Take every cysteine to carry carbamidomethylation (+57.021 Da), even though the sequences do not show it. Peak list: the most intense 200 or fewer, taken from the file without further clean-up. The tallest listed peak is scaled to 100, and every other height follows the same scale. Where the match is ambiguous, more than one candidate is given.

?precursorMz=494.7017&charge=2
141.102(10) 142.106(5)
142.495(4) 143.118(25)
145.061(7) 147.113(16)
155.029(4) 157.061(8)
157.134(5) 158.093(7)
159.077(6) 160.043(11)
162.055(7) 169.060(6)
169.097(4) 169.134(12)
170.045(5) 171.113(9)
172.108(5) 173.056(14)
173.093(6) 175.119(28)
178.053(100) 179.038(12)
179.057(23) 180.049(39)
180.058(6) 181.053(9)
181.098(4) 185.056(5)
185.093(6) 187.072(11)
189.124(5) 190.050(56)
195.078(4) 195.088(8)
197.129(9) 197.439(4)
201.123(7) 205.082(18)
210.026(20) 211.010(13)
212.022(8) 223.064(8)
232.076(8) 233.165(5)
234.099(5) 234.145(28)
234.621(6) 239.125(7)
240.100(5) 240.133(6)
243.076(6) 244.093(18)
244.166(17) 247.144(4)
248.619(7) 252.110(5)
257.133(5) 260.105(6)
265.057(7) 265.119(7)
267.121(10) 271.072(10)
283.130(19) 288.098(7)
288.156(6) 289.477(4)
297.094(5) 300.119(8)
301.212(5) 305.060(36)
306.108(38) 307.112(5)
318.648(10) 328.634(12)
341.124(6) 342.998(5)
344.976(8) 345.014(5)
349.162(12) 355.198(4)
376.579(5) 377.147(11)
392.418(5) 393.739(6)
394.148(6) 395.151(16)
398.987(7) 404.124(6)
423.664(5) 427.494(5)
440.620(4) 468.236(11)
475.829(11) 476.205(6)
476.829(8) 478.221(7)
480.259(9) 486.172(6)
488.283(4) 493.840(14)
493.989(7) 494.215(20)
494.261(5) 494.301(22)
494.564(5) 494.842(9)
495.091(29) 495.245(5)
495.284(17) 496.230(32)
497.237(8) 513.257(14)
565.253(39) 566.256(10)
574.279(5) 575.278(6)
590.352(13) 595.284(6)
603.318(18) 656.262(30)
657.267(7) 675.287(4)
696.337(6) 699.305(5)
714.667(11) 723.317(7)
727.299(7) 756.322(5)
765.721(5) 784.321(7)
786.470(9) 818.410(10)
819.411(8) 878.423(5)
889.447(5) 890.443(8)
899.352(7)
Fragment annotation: 205.08 y_2, 195.09 b_2, 252.11 b_3, 349.16 b_4, 248.62 b_5++, 656.26 b_6, 328.63 b_6++, 727.30 b_7, 784.32 b_8, 899.35 b_9, 187.07 y_2-H2O, 244.09 y_3-H2O, 234.10 b_3-H2O, 478.22 b_5-H2O, 699.31 a_7, 756.32 a_8, 657.27 b_6 isotope
Matches: {"HGGPFCAGDA": "strong"}
Elemental formula: C41H57N13O14S
Monoisotopic mass: 987.3869 Da
Mass error: +2.0 ppm
Explained intensity: 11%
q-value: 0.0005
Protein: Properdin (Cfp, P11680)
Protein's organism: Mus musculus
Observed mass: 987.389 Da
Order taken from the database: H1-G2

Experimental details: Derived from Mus musculus. Conditions of this sample: material: cerebrospinal fluid. Enzyme: trypsin. Mass spectrometer: Q Exactive HF. Fragmentation method: HCD.